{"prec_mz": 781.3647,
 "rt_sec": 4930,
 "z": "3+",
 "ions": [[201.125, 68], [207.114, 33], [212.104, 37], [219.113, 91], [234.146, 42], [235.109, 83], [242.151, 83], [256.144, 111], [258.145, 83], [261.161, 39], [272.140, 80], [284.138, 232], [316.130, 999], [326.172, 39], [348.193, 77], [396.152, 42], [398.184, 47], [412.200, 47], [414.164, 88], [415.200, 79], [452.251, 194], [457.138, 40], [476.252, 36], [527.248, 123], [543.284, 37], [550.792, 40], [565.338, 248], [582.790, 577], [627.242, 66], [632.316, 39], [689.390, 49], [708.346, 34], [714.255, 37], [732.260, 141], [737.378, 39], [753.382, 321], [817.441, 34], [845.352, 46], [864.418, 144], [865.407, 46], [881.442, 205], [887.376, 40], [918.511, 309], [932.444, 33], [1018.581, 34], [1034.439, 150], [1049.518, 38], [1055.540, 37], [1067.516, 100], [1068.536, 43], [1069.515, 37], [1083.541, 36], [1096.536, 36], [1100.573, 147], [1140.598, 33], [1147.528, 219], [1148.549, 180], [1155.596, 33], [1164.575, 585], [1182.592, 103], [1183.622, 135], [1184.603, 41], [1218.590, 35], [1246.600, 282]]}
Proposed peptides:
1. AFC(triox)SFQIYAVPWQGTM(ox)TLSK	0.85
Precursor error: -1.5 ppm | Matched intensity: 40% | Backbone bonds with an ion: 10 of 19 | From protein: Cystatin-C (CST3, P01034) | Protein's organism: Homo sapiens | Observed mass: 2341.072 Da
Interpreted peaks: y_2 at 234.146 | y_7 at 753.382 | y_8 at 881.442 | y_9 at 1067.516 | y_10 at 1164.575 | y_10++ at 582.790 | y_11++ at 632.316 | b_2 at 219.113 | b_4 at 457.138 | b_6 at 732.260 | b_7 at 845.352 | y_8-CH4SO at 817.441 | y_8-NH3 at 864.418 | y_9-H2O at 1049.518 | y_10-CH4SO at 1100.573 | y_10-CH4SO++ at 550.792 | y_11-NH3 at 1246.600 | b_6-H2O at 714.255 | IYA internal at 348.193 | PWQ internal at 412.200 | SFQI internal at 476.252

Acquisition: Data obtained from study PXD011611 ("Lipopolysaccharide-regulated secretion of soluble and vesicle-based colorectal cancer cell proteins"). The analysed material came from Homo sapiens. Sample details: health: colorectal cancer. Enzyme: trypsin. Spectra were acquired by HCD fragmentation; the instrument was Q Exactive.